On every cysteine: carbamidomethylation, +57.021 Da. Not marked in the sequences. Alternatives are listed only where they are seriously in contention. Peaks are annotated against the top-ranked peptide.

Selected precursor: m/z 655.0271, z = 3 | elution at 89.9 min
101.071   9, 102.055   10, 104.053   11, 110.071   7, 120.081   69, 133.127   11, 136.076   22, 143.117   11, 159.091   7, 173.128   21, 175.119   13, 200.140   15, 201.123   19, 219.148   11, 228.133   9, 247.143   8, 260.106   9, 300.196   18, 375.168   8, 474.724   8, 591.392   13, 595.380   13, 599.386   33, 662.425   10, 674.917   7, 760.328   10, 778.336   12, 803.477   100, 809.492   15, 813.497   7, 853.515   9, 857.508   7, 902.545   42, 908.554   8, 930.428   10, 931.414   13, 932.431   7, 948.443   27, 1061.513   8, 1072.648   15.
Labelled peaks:
- Q immonium, 101.071
- M immonium, 104.053
- F immonium, 120.081
- int. SL-CO, 173.128
- y1, 175.119
- a2, 200.140
- int. SL, 201.123
- int. VF-CO, 219.148
- b2, 228.133
- int. VF, 247.143
- y5^2+, 300.196
- b3, 375.168
- y5, 599.386
- b7-H2O, 760.328
- b7, 778.336
- y7, 803.477
- y8, 902.545
- b9-H2O, 930.428
- b9-NH3, 931.414
- b9, 948.443
- y10, 1072.648
First choice: NLM(ox)STQSLGIVFGPTLLR (0.99)
Formula: C87H147N23O26S; Share of listed intensity explained: 71%; Protein match: Rho GTPase-activating protein 15 (ARHGAP15, Q53QZ3); Organism: Homo sapiens

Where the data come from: The sample was sourced from Homo sapiens. Sample details: extract: whole proteome; method: triplex SILAC (light/medium/heavy), basic reversed-phase fractionation, Q Exactive; silac mix: light lenalidomide 1 uM, medium lenalidomide 10 uM, heavy DMSO; fraction: 10. Enzyme: trypsin. Tandem mass spectra were obtained by HCD.